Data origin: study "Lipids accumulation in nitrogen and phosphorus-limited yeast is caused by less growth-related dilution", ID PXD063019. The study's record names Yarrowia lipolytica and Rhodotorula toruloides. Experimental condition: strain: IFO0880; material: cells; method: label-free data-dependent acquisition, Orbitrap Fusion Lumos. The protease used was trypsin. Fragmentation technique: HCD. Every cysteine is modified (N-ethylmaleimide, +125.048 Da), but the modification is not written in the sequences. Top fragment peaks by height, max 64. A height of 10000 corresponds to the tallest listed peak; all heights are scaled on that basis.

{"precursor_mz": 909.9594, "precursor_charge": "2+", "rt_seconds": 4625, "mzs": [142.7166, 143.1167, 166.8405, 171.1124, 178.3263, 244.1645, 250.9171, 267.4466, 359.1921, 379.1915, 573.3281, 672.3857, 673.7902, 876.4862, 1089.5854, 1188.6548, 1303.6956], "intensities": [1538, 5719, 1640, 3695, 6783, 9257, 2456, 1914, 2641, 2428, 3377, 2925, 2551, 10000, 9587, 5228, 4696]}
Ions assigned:
| m/z | ion |
|---|---|
| 244.1645 | y2+ +PK |
| 359.1921 | y3+ +D |
| 573.3281 | y5+ +LT |
| 672.3857 | y6+ +V |
| 876.4862 | y8+ +GF |
| 1089.5854 | y10+ +NV |
| 1188.6548 | y11+ +V |
| 1303.6956 | y12+ +D |
| 171.1124 | b2+ +GI |
| 143.1167 | a2+ |
Best hit: GIEDTDVNVGFVLTDPK (99%)
Modified residues: none
Formula: C80H127N19O29
Backbone bonds with an ion: 9 of 16
Observed mass: 1817.904 Da
Order not fixed by the main ion series: G1-I2, E3-T5, N8-V9, G10-F11, L13-T14, P16-K17